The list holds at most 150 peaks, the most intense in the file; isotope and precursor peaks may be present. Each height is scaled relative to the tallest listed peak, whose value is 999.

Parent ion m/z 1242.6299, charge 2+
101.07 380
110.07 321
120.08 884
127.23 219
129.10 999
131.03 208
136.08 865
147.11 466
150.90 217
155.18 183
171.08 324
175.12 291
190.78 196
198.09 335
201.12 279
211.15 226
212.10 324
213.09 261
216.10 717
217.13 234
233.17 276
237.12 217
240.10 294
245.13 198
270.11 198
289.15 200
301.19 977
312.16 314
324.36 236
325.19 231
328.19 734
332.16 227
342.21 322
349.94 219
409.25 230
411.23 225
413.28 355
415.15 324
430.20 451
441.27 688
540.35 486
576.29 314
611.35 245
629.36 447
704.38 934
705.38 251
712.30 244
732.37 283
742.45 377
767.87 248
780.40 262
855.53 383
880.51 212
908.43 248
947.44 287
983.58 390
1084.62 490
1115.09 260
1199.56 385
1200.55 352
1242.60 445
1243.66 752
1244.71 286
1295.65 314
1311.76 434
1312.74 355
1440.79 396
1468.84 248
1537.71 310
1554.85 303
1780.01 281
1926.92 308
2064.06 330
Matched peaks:
101.07	imm(Q)
129.10	y1-H2O
147.11	y1
198.09	b2-H2O
216.10	b2
301.19	y3
312.16	int. VDP
415.15	int. DPSD
430.20	b4
611.35	y6-H2O
629.36	y6
742.45	y7
855.53	y8
983.58	y9
1084.62	y10
1311.76	y12
1440.79	y13
First choice: NTVDPSDDSLENLTQLIQTVGPK (near certain)
Modified residues: none | Chemical formula: C105H174N28O41 | Monoisotopic mass: 2483.2391 Da | Precursor error: +2.5 ppm | Bonds covered: 11 of 22 | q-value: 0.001 | Species: Candida albicans | Stretches of unproven order: N1-T2, V3-D4, P5-L10, N12-L13, Q18-V20, G21-P22

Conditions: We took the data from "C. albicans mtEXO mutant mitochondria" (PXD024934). The material is from Candida albicans. Sample details: material: isolated mitochondria; extract: FASP trypsin digest. The proteins had been digested by trypsin. Acquisition: HCD on LTQ Orbitrap Elite.